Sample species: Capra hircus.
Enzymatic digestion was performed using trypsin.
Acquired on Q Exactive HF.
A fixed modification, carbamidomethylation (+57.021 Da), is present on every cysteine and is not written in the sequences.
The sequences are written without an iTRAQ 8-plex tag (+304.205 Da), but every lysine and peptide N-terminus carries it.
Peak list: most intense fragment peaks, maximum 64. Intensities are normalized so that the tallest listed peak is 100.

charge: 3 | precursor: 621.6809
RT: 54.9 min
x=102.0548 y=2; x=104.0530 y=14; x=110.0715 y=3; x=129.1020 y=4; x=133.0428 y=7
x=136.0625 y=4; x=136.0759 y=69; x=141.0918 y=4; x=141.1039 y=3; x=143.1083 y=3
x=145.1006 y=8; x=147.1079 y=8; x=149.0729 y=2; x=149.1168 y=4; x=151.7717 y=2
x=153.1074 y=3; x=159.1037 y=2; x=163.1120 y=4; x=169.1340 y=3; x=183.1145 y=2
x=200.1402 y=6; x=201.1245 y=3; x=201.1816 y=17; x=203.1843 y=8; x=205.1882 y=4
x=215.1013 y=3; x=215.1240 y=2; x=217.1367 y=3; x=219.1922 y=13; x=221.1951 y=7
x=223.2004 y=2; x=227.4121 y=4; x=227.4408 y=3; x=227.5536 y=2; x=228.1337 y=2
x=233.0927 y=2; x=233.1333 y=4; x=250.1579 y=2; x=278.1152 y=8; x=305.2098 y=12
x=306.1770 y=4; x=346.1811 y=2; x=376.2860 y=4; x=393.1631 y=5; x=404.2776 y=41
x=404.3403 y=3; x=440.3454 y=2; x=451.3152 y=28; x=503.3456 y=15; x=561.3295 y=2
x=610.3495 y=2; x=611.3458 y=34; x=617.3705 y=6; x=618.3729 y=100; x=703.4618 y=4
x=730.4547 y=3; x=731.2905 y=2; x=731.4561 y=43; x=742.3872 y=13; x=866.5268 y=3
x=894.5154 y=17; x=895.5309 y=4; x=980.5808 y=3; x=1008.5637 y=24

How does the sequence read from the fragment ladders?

Precursor (3+) at m/z 621.6809: neutral mass 1862.021 Da.

y ladder (C-terminus first), start = water + proton (19.018):
y1 451.3152: +432.2974 = K(+304.21)
y2 611.3458: +160.0306 = C(+57.02)
y3 742.3872: +131.0414 = M
Remaining mass between the last y ion and MH+: 1120.64 = residues left unassigned

b series (read from the N-terminus; start 1.007, a proton):
b1 404.2776: +403.2703 = V with the terminal +304.21
b2 503.3456: +99.0680 = V
b3 618.3729: +115.0273 = D
b4 731.4561: +113.0832 = L/I
b5 894.5154: +163.0593 = Y
b6 1008.5637: +114.0483 = N

Given the precursor mass, the b ion at 1008.5637 and the y ion at 742.3872 break bonds that are 113.08 apart: L/I

Peptide match VVDIYNLMCK; calc. mass 1862.026 Da. The steps do not tell L from I, so the letters chosen there are not shown by the ladders.

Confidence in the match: 99%
Ion assignments: 104.05 is imm(M) | 133.04 is imm(C(cam)) | 136.08 is imm(Y) | 200.14 is int NL-CO | 215.10 is int VD | 228.13 is int NL | 305.21 is tag ion | 306.18 is y(2)++ | 376.29 is a(1) | 404.28 is b(1) | 451.32 is y(1) | 503.35 is b(2) | 611.35 is y(2) | 618.37 is b(3) | 703.46 is a(4) | 731.46 is b(4) | 742.39 is y(3) | 866.53 is a(5) | 894.52 is b(5) | 1008.56 is b(6)